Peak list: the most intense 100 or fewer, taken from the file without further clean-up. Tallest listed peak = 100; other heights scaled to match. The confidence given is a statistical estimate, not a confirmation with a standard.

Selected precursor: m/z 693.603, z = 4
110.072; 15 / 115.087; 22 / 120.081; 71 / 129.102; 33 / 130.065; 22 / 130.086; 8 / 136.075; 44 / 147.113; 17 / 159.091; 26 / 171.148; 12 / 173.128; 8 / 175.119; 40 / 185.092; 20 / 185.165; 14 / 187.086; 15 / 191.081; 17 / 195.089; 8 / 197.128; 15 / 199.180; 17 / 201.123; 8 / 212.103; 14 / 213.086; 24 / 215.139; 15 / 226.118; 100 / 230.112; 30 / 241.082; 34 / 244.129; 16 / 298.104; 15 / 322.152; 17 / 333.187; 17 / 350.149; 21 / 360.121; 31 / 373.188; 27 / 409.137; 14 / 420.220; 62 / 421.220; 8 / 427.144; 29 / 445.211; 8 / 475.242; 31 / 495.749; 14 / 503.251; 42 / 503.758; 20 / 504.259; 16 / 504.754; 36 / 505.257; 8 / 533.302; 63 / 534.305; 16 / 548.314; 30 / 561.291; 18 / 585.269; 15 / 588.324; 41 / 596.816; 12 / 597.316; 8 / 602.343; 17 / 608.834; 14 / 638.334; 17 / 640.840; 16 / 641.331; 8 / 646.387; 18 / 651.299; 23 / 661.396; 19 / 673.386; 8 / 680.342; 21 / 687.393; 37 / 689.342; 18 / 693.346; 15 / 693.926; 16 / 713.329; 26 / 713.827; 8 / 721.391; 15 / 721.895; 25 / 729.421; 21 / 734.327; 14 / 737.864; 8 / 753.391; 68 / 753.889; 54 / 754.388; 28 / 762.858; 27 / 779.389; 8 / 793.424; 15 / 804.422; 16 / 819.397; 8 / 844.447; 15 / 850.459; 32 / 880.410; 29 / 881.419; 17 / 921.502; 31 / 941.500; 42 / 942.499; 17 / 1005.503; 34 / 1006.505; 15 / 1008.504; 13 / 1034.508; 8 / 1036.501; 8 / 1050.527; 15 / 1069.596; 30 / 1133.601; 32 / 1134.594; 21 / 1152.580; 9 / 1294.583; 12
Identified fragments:
175.12,y1 +R
333.19,y3 +AS
420.22,y4 +S
533.30,y5 +L
646.39,y6 +I
793.42,y7 +M[Oxidation]
1005.50,y9 +PD
503.25,y9^2
1152.58,y10 +F
689.34,y12^2 +PQ
779.39,b7
1008.50,b9 +TQ
504.75,b9^2
561.29,b10^2 +I
596.82,b11^2 +A
729.42,y7-64
844.45,y8-64
941.50,y9-64
680.34,y12-18^2
495.75,b9-18^2
638.33,b12-18^2
737.86,b14-17^2
360.12,PDM[Oxidation] internal
373.19,PQF internal
585.27,PQFPD internal
110.07,immonium H
120.08,immonium F
159.09,immonium W
421.22,y4 13C
505.26,b9^2 13C
534.31,y5 13C
597.32,b11^2 13C
942.50,y9-64 13C
1006.51,y9 13C
Sequence: KGHNGWVTQIATTPQFPDM[Oxidation]ILSASR, 0.99
Mods: oxidation on M19
Formula: C122H191N35O37S
Calculated monoisotopic mass: 2770.3861 Da
Share of listed intensity explained: 36%
Backbone bonds with an ion: 13 of 24
Neutral mass: 2770.383 Da

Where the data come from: Origin (species): Homo sapiens. Fragmentation by HCD.